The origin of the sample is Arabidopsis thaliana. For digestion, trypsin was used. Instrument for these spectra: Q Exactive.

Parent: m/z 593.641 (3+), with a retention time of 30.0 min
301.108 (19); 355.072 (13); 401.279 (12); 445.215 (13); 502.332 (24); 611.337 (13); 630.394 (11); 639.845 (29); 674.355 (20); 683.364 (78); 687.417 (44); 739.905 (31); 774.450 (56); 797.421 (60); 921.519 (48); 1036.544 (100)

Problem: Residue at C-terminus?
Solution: It is arginine (R).

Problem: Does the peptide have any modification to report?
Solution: The answer is yes: carbamidomethylation on K7.

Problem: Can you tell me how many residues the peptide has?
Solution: Its length is 16 residues.

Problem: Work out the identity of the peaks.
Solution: 502.332 (y(4)); 611.337 (y(10)^2); 630.394 (y(5)); 639.845 (y(11)^2); 674.355 (y(12)-H2O^2); 683.364 (y(12)^2); 687.417 (y(6)); 739.905 (y(13)^2); 774.450 (y(7)); 797.421 (y(14)^2); 921.519 (y(8)); 1036.544 (y(9))

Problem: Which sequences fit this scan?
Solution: GQDLSGK[Carbamidomethyl]DFSGQTLIR (probable)

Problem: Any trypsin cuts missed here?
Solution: Zero.

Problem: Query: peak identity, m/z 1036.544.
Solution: The annotation at m/z 1036.544 is y(9), which stands for the last 9 residues (DFSGQTLIR), charge 1+.

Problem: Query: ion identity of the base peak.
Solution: m/z 1036.544, ion y(9), the last 9 residues (DFSGQTLIR), charge 1+.